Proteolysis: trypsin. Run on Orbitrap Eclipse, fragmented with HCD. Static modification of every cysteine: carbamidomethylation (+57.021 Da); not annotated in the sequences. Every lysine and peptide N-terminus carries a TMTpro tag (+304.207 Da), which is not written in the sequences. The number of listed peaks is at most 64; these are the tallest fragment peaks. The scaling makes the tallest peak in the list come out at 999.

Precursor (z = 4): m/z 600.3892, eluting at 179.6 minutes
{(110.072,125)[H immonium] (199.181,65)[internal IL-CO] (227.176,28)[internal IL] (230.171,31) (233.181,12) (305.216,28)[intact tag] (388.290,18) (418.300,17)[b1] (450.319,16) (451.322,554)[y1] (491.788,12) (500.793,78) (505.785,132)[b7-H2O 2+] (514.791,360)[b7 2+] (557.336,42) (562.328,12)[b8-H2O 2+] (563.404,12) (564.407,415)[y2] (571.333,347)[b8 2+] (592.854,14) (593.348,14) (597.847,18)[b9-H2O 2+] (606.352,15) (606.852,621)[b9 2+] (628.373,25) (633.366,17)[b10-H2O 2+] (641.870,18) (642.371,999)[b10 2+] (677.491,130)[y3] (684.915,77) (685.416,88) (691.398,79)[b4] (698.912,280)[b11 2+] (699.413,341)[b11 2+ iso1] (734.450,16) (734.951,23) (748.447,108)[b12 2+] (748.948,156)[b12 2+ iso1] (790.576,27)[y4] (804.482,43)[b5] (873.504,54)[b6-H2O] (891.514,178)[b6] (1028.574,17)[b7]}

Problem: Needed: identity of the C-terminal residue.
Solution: It is lysine (K).

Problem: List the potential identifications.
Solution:
* LTGDLSHLAAIVILLLK: 99%

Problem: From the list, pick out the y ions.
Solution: y1, y2, y3 and y4.

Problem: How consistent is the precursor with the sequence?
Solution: Theoretical m/z = 600.3878, thus error = +2.4 ppm.

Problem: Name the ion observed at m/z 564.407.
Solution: You are looking at y2 at m/z 564.407, which corresponds to the last 2 residues (LK), charge 1+.